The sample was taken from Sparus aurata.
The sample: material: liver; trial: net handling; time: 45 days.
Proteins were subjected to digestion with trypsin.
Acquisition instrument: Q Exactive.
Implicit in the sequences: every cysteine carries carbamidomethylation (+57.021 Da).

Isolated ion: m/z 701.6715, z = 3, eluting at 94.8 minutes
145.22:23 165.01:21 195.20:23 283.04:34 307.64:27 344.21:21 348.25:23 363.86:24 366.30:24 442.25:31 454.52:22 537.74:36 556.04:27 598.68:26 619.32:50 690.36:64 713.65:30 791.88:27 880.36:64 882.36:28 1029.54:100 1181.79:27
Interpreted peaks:
537.74	b9++
619.32	y5
690.36	y6
880.36	b7
1029.54	y9
Ranking:
  FACSREEPPPELAAEMLR (60%)